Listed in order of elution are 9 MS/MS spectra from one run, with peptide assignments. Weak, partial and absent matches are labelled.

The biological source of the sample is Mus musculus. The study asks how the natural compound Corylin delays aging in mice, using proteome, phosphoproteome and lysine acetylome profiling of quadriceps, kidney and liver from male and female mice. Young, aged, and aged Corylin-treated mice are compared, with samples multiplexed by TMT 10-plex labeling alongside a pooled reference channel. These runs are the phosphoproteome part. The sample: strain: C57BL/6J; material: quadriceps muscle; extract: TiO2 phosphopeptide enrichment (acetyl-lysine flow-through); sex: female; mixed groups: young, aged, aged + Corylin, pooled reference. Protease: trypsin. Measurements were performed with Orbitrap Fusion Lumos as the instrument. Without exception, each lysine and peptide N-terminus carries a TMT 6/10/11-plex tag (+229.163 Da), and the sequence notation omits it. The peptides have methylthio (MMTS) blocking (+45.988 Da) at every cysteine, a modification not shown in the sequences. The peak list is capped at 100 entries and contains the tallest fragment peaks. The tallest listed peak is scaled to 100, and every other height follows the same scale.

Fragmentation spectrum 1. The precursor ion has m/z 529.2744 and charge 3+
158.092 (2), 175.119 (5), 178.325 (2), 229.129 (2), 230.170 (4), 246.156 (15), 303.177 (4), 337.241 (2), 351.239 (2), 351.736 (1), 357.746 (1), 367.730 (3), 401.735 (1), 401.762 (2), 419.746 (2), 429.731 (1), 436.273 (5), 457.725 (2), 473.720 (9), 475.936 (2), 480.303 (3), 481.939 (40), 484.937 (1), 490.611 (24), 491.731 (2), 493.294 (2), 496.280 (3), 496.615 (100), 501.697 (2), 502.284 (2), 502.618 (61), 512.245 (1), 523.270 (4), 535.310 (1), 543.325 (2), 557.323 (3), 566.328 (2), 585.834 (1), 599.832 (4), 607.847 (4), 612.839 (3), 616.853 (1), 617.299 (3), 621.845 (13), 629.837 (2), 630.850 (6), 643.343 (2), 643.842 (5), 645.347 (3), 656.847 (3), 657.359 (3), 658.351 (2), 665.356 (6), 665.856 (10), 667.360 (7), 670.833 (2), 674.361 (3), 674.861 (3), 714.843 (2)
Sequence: NKTS[+79.9663]NQEAR
P(correct): 95%
Other candidates: none in contention
Modified residues: phosphorylation on S4 | Chemical formula: C56[13C]8H111N18[15N]2O24P | Bonds covered: 5 of 8 | Protein match: Dystrophin (Dmd, P11531) | Taxon: Mus musculus | Residues whose order the peaks leave open: N1-K2, N5-E7
Peak annotations:
175.119,y1
246.156,y2
617.299,y5
351.239,b2^2
401.762,b3^2
670.833,b7^2
158.092,y1-NH3
229.129,y2-NH3
436.273,b4-H3PO4^2
493.294,b5-H3PO4^2
557.323,b6-H3PO4^2
621.845,b7-H3PO4^2
657.359,b8-H3PO4^2
496.615,prec-H3PO4^3
523.270,prec-H2O^3
230.170,whole tag

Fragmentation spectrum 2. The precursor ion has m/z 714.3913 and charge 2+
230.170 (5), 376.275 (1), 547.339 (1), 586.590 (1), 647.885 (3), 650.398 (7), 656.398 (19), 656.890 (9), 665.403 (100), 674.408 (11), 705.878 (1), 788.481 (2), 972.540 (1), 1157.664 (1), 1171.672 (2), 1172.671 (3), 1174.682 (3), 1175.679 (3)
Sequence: S[+79.9663]SRAAVGNK
P(correct): 60%
Other candidates: SS[+79.9663]RAAVGNK (30%)
Protein match: Sarcoplasmic/endoplasmic reticulum calcium ATPase 1 (Atp2a1, Q8R429) | Taxon: Mus musculus
Peak annotations for the first candidate:
376.275,y1
547.339,y3
788.481,y6
665.403,prec-H3PO4^2
705.878,prec-NH3^2
230.170,whole tag

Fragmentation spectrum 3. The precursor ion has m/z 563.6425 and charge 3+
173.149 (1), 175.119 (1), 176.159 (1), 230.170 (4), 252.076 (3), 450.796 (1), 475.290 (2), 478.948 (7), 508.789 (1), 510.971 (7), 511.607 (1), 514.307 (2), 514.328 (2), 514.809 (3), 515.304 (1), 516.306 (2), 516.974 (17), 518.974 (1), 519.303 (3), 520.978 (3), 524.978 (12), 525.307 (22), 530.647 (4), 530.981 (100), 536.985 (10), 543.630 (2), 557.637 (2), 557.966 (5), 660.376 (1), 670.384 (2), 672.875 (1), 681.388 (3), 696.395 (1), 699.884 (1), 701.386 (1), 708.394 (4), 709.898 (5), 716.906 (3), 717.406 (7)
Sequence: SLTERS[+79.9663]SSKR
P(correct): 15%
Other candidates: SLTERSS[+79.9663]SKR (15%); SLTERSSS[+79.9663]KR (15%); S[+79.9663]LTERSSSKR (5%)
Peak annotations for the first candidate:
175.119,y1
660.376,b4
530.981,prec-H3PO4^3
557.637,prec-H2O^3
557.966,prec-NH3^3
230.170,whole tag

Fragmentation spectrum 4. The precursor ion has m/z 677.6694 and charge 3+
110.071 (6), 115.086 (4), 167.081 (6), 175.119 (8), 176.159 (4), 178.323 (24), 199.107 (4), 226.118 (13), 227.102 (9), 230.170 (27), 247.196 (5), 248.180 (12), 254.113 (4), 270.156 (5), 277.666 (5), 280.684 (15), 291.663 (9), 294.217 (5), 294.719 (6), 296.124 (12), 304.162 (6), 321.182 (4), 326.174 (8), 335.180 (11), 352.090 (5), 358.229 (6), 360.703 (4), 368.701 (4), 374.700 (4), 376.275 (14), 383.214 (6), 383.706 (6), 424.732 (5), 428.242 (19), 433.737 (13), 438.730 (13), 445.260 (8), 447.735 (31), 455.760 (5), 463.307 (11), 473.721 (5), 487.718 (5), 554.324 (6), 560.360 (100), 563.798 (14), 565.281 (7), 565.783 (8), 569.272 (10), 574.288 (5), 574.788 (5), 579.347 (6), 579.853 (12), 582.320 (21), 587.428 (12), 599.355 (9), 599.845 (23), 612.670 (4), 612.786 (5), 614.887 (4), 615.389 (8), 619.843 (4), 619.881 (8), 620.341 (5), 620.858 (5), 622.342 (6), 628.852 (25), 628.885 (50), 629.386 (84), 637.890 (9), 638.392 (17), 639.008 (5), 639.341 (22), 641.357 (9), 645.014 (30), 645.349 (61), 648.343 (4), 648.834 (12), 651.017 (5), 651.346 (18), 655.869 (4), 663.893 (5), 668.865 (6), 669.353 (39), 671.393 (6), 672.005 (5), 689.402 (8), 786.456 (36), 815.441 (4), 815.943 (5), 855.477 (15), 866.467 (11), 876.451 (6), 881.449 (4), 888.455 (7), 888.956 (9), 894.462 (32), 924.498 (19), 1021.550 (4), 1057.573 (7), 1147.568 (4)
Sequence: QSHSPQPSS[+79.9663]PEPSK
P(correct): 90%
Other candidates: QSHSPQPS[+79.9663]SPEPSK (10%)
Modified residues: phosphorylation on S9 | Chemical formula: C78[13C]8H138N21[15N]2O31P | Bonds covered: 11 of 13 | Protein match: Junctophilin-1 (Jph1, Q9ET80) | Taxon: Mus musculus | Residues whose order the peaks leave open: P7-S9
Peak annotations for the first candidate:
376.275,y1
463.307,y2
560.360,y3
280.684,y3^2
689.402,y4
786.456,y5
569.272,y8^2
358.229,b1
445.260,b2
582.320,b3
291.663,b3^2
669.353,b4
335.180,b4^2
383.706,b5^2
894.462,b6
447.735,b6^2
671.393,y4-H2O
855.477,y6-H3PO4
651.346,b4-H2O
326.174,b4-H2O^2
374.700,b5-H2O^2
876.451,b6-H2O
438.730,b6-H2O^2
1147.568,b9-H3PO4
574.288,b9-H3PO4^2
554.324,a3
641.357,a4
866.467,a6
645.014,prec-H3PO4^3
199.107,internal-PE-CO
226.118,internal-PQ
227.102,internal-PE
352.090,internal-PSS[+79.9663]
110.071,H immonium
230.170,whole tag
574.788,b9-H3PO4^2+i
645.349,prec-H3PO4^3+i

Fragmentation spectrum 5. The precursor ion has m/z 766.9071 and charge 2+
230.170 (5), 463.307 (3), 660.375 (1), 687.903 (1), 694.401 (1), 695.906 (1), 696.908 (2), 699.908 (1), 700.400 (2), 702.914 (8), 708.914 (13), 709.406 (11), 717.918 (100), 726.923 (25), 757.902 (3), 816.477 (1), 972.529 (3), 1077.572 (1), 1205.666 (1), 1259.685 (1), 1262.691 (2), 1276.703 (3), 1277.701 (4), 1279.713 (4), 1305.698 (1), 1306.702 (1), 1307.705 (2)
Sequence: SLTERSS[+79.9663]SK
P(correct): 50%
Other candidates: SLTERS[+79.9663]SSK (40%)
Protein match: Myomesin 2 (Myom2, Q14BI5) | Taxon: Mus musculus
Peak annotations for the first candidate:
463.307,y2
660.375,b4
816.477,b5
972.529,b7-H3PO4
717.918,prec-H3PO4^2
757.902,prec-H2O^2
230.170,whole tag

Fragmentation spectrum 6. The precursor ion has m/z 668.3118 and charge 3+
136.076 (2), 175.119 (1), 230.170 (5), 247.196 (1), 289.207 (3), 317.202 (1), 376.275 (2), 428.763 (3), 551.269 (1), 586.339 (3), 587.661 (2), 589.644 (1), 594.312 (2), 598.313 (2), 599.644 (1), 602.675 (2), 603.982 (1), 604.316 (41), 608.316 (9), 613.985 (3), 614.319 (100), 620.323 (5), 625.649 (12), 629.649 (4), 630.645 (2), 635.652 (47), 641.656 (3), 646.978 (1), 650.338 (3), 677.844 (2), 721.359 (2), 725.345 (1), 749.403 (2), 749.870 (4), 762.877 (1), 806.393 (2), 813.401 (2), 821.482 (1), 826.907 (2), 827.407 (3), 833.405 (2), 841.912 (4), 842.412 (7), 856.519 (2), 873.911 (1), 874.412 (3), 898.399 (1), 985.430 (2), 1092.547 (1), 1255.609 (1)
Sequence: SM[+15.9949]SVYCSPAKS[+79.9663]SR
P(correct): 50%
Other candidates: SM[+15.9949]SVYCSPAKSS[+79.9663]R (40%); SM[+15.9949]SVYCS[+79.9663]PAKSSR (5%)
Protein match: Sarcoplasmic/endoplasmic reticulum calcium ATPase 1 (Atp2a1, Q8R429) | Taxon: Mus musculus
Peak annotations for the first candidate:
175.119,y1
317.202,b1
551.269,b3
650.338,b4
813.401,b5
856.519,y6-H3PO4
428.763,y6-H3PO4^2
1092.547,y8-H3PO4
1255.609,y9-H3PO4
677.844,y10-H3PO4^2
721.359,y11-H3PO4^2
586.339,b4-CH4SO
749.403,b5-CH4SO
898.399,b6-CH4SO
985.430,b7-CH4SO
289.207,a1
635.652,prec-H3PO4^3
646.978,prec-CH4SO^3
136.076,Y immonium
230.170,whole tag

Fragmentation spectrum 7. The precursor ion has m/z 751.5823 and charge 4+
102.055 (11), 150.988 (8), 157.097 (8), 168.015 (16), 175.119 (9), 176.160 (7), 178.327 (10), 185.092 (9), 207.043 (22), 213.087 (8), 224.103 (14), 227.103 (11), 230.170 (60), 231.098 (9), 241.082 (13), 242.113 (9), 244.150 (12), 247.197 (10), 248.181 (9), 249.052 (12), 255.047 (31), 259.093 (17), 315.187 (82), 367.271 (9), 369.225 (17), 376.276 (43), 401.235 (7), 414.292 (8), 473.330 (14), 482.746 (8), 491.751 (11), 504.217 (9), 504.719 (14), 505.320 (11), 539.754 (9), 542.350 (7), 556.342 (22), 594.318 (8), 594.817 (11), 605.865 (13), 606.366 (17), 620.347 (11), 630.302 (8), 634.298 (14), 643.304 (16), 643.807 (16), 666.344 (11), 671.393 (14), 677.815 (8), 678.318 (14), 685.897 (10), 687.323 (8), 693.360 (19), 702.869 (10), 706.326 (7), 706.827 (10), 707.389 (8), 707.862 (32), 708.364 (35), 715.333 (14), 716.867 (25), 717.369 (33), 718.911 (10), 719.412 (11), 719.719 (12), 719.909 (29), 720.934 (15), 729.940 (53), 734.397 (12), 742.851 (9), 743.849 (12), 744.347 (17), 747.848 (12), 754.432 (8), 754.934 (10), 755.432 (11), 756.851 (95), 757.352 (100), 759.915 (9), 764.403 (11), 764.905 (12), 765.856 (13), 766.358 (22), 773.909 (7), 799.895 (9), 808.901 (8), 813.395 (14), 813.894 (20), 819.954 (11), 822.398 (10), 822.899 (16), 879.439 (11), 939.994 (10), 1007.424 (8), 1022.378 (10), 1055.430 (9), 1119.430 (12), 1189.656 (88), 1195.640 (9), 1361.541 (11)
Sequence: SRTLS[+79.9663]QSSESGTLPSGPPGHTM[+15.9949]EVSC
P(correct): 35%
Other candidates: S[+79.9663]RTLSQSSESGTLPSGPPGHTM[+15.9949]EVSC (20%); SRT[+79.9663]LSQSSESGTLPSGPPGHTM[+15.9949]EVSC (20%); SRTLSQS[+79.9663]SESGTLPSGPPGHTM[+15.9949]EVSC (10%)
Protein match: Protein NDRG2 (Ndrg2, Q9QYG0) | Taxon: Mus musculus
Peak annotations for the first candidate:
168.015,y1
255.047,y2
1022.378,y9
1119.430,y10
491.751,b6^2
643.304,b9^2
715.333,b11^2
765.856,b12^2
822.398,b13^2
1055.430,y10-CH4SO
556.342,b3-H2O
482.746,b6-H2O^2
594.318,b9-H3PO4^2
634.298,b9-H2O^2
677.815,b10-H2O^2
666.344,b11-H3PO4^2
706.326,b11-H2O^2
716.867,b12-H3PO4^2
756.851,b12-H2O^2
813.395,b13-H2O^2
224.103,internal-PSG-H2O
242.113,internal-PSG
102.055,E immonium
230.170,whole tag
594.817,b9-H3PO4^2+i
643.807,b9^2+i
678.318,b10-H2O^2+i
706.827,b11-H2O^2+i
717.369,b12-H3PO4^2+i
757.352,b12-H2O^2+i
766.358,b12^2+i
813.894,b13-H2O^2+i
822.899,b13^2+i

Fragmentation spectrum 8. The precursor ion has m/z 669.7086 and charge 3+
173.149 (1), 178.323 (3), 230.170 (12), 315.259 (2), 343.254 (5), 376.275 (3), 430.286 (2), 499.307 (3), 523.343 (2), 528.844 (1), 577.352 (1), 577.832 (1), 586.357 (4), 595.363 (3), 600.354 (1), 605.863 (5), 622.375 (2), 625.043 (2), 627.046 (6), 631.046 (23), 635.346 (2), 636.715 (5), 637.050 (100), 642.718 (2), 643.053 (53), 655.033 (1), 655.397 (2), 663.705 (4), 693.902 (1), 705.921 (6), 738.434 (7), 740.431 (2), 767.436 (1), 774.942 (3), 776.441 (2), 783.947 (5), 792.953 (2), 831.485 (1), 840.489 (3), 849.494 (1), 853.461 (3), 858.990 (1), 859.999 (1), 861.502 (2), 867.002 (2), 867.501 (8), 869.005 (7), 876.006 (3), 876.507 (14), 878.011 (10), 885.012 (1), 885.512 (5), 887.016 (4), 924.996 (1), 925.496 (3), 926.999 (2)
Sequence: LSS[+79.9663]TVKDTNFK
P(correct): 95%
Other candidates: none in contention
Modified residues: phosphorylation on S3 | Chemical formula: C78[13C]12H151N17[15N]3O28P | Bonds covered: 9 of 10 | Protein match: Titin (Ttn, A2ASS6) | Taxon: Mus musculus | Residues whose order the peaks leave open: T8-N9
Peak annotations:
376.275,y1
523.343,y2
738.434,y4
853.461,y5
605.863,y6^2
655.397,y7^2
705.921,y8^2
343.254,b1
430.286,b2
577.832,b6^2
635.346,b7^2
740.431,y9-H3PO4^2
783.947,y10-H3PO4^2
499.307,b3-H3PO4
600.354,b4-H3PO4
528.844,b6-H3PO4^2
586.357,b7-H3PO4^2
693.902,b9-H3PO4^2
767.436,b10-H3PO4^2
315.259,a1
637.050,prec-H3PO4^3
663.705,prec-H2O^3
230.170,whole tag

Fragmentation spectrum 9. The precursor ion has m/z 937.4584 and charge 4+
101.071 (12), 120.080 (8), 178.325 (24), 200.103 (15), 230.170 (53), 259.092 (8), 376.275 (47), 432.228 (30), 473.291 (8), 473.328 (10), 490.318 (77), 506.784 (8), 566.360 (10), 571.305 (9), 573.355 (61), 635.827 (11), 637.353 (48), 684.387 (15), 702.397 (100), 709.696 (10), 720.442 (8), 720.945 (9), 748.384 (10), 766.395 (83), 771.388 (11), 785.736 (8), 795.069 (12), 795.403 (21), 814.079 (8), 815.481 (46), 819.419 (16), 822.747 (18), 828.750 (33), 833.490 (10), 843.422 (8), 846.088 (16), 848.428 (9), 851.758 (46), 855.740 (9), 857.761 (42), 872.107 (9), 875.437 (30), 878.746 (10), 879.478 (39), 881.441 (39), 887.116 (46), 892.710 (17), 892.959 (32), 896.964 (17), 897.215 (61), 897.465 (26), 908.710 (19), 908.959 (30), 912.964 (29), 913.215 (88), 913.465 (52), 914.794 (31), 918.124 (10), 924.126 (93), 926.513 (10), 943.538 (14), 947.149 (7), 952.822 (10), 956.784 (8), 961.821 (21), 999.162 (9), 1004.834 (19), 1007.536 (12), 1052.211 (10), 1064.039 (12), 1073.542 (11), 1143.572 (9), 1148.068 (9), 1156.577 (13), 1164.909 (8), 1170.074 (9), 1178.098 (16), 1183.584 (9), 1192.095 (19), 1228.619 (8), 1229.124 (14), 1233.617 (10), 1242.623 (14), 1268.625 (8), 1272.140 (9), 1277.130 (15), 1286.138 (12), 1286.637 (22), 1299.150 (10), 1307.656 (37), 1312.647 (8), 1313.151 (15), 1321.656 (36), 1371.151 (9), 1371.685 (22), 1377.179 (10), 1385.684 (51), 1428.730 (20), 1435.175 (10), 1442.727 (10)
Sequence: SDLS[+79.9663]RELEEISERLEEAGGATSAQIEM[+15.9949]NK
P(correct): 95%
Other candidates: none in contention
Modified residues: phosphorylation on S4 and oxidation on M27 | Chemical formula: C146[13C]8H259N40[15N]2O61PS | Bonds covered: 7 of 28 | Residues whose order the peaks leave open: S1-D2, L3-A23
Peak annotations:
376.275,y1
490.318,y2
637.353,y3
766.395,y4
879.478,y5
1007.536,y6
432.228,b2
956.784,b24^3
473.291,y2-NH3
573.355,y3-CH4SO
702.397,y4-CH4SO
748.384,y4-H2O
815.481,y5-CH4SO
943.538,y6-CH4SO
506.784,b7-H3PO4^2
571.305,b8-H3PO4^2
635.827,b9-H3PO4^2
1064.039,b16-H3PO4^2
1156.577,b19-H3PO4^2
1192.095,b20-H3PO4^2
1242.623,b21-H3PO4^2
1286.138,b22-H3PO4^2
1321.656,b23-H3PO4^2
1385.684,b24-H3PO4^2
912.964,prec-H3PO4^4
101.071,Q immonium
230.170,whole tag
913.215,prec-H3PO4^4+i
913.465,prec-H3PO4^4+2i
1286.637,b22-H3PO4^2+i